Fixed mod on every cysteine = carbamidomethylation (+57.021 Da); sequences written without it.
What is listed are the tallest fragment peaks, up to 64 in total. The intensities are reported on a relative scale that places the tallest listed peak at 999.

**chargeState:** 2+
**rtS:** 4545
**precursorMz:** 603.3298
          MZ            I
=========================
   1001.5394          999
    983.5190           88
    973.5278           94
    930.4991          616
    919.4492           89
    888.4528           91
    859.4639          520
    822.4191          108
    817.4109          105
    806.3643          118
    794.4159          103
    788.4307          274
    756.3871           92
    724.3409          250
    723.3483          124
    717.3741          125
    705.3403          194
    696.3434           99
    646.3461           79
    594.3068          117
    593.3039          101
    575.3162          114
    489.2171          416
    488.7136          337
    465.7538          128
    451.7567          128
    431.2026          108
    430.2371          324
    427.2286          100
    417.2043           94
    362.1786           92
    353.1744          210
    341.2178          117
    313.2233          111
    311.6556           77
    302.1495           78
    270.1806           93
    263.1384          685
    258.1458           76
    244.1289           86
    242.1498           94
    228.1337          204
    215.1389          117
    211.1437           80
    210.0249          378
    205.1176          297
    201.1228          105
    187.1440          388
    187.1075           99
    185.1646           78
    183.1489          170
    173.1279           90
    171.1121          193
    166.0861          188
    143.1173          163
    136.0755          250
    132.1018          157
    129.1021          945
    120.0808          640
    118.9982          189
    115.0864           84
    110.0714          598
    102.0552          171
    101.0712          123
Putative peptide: KDFLAGGVAAAVS (0.99)
Modified residues: none
Elemental formula: C54H88N14O17
Bonds covered: 6 of 12
Measured neutral mass: 1204.645 Da
Termini: one end was not made by the enzyme
Residues the ladder does not order: K1-D2, F3-A5, G6-V8, V12-S13
Assignments:
120.0808,F immonium
187.1075,y_2-H2O
205.1176,y_2
228.1337,GVA internal
242.1498,LAG internal
244.1289,b_2
258.1458,y_3-H2O
430.2371,b_9²⁺
465.7538,b_10²⁺
575.3162,b_5
788.4307,b_8
859.4639,b_9
930.4991,b_10
983.5190,b_11-H2O
1001.5394,b_11

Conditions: Derived from Homo sapiens. Sarkosyl-insoluble filaments, HFIP disassembly, urea, reduction/alkylation, chymotrypsin digestion, STAGE-tip fractionation (5-60% MeCN), nanoLC C18, Q Exactive Plus, DDA top15. Recorded for this sample: material: prefrontal cortex, sarkosyl-insoluble filament extract; clinical group: FTLD-TDP type C; extract: sarkosyl-insoluble, chymotrypsin digest; fraction: 4. Cleavage enzyme: chymotrypsin. MS2 spectra: HCD, acquired on Q Exactive Plus.